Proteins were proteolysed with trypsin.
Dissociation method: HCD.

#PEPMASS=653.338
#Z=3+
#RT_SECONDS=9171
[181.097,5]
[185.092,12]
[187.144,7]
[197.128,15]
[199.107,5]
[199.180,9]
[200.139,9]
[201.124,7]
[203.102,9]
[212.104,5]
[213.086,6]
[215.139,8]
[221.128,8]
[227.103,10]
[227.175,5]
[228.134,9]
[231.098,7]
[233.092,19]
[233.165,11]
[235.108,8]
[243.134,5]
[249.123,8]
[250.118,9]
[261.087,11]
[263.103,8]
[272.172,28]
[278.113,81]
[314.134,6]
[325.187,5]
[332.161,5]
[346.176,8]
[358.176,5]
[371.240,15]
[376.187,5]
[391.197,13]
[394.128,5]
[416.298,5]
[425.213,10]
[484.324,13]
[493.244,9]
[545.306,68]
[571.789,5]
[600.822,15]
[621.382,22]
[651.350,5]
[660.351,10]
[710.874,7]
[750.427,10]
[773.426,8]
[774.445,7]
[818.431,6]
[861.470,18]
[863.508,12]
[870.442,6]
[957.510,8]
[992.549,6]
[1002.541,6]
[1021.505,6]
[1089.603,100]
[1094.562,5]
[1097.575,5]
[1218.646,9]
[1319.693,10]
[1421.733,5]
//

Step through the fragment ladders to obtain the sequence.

The uncharged mass of the precursor at m/z 653.338 (3+) is 1956.992 Da.

y series from the C-terminal end, starting value H2O + H+ (19.018):
y2 272.172: +253.154 = possibly P + R
y3 371.240: +99.068 = V
y4 484.324: +113.084 = L/I
y5 621.382: +137.058 = H
y6 750.427: +129.045 = E
y7 863.508: +113.081 = L/I
y8 992.549: +129.041 = E
y9 1089.603: +97.054 = P
y10 1218.646: +129.043 = E
y11 1319.693: +101.047 = T
MH+ minus the last y ion: 638.31 = a gap, not read here

We read the b series from the N-terminus, starting from a proton (1.007):
b2 278.113: +277.106 = possibly N + Y
b3 391.197: +113.084 = L/I

Joining the ladders at b 391.197 and y 1319.693: 248.12 = possibly F + T

That gives [gap 277.106]L[gap 248.12]TEPELEHLV[gap 253.154]; these steps do not settle the rest. Each L may be isoleucine.

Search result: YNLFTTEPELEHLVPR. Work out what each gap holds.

YN weighs 277.106, for the gap of 277.106.
FT weighs 248.116, for the gap of 248.12.
PR weighs 253.154, for the gap of 253.154.
The peptide's calculated mass is 1956.995 Da.

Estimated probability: 99%
Identified fragments: 1089.60 -> y_9, 278.11 -> b_2, 545.31 -> y_9++, 272.17 -> y_2, 621.38 -> y_5, 371.24 -> y_3, 600.82 -> y_10-H2O++, 197.13 -> int(VP), 391.20 -> b_3, 484.32 -> y_4, 185.09 -> int(TT-H2O), 863.51 -> y_7, 261.09 -> b_2-NH3, 1319.69 -> y_11, 750.43 -> y_6, 660.35 -> y_11++, 227.10 -> int(EP), 228.13 -> int(NL), 1218.65 -> y_10, 203.10 -> int(TT), 200.14 -> int(NL-CO), 250.12 -> a_2, 221.13 -> int(FT-CO), 249.12 -> int(FT), 215.14 -> int(EL-CO), 710.87 -> y_12++, 231.10 -> int(TE), 992.55 -> y_8, 213.09 -> int(TE-H2O), 243.13 -> int(EL), 199.11 -> int(EP-CO), 651.35 -> y_11-H2O++